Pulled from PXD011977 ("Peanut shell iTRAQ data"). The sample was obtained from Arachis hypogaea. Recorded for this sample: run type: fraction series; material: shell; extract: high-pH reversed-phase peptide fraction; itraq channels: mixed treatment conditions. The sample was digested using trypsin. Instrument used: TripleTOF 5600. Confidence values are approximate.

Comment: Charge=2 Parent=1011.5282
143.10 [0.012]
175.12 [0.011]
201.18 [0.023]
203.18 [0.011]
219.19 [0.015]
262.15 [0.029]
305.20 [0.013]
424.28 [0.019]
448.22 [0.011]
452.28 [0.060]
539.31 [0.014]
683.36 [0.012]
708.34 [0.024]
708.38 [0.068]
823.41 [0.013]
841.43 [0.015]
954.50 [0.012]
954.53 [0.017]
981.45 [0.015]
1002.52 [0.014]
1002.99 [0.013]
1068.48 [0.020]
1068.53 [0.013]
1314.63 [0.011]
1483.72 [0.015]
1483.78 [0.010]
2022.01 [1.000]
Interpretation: (itraq8)-FSGSSAISSADLFGESR
Conf.: high, 99%
Error: +20.3 ppm; Matched intensity: 91%; Bonds covered: 10 of 16; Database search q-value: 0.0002; Measured neutral mass: 2021.042 Da; Residues the ladder does not order: G3-S4, S5-A6, S9-D11, L12-F13, G14-E15
Identified fragments: y_1 at 175.12, y_2 at 262.15, a_1 at 424.28, y_4 at 448.22, b_1 at 452.28, b_2 at 539.31, b_4 at 683.36, y_6 at 708.38, b_6-H2O at 823.41, b_6 at 841.43, b_7 at 954.53, y_9 at 981.45, parent-H2O^2 at 1002.52, parent-NH3^2 at 1002.99, y_10 at 1068.48, b_11 at 1314.63, y_15 at 1483.72, parent at 2022.01